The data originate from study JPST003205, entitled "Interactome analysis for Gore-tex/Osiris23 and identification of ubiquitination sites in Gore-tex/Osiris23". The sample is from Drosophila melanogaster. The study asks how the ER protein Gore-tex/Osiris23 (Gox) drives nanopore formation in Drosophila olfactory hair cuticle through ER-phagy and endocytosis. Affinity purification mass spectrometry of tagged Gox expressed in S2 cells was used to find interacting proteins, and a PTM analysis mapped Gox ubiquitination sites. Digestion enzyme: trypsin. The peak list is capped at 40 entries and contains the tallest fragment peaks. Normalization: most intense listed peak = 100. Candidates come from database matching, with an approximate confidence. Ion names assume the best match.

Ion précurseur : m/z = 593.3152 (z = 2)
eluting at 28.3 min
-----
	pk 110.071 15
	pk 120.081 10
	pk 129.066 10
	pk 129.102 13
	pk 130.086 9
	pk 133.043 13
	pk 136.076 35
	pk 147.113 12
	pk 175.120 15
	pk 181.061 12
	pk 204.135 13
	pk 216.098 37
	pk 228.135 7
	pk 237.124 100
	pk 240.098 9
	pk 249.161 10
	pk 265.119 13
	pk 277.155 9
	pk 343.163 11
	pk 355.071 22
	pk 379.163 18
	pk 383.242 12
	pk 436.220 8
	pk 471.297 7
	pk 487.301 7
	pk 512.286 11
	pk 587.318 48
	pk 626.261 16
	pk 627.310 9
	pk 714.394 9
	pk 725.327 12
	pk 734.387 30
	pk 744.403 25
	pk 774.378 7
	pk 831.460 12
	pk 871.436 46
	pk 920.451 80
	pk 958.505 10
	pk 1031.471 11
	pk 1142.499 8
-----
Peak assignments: {"y1 +R": 175.120, "y4 +LAQ": 487.301, "y7 +AAD": 744.403, "y9 +DV": 958.505, "b2 +LN": 228.135, "b3 +D": 343.163}
Peptide: LNDVAADLAQR (90%)
Chemical formula: C49H84N16O18
Error: +0.8 ppm
Neutral mass: 1184.616 Da
Stretches of unproven order: L1-N2, A5-D7, L8-Q10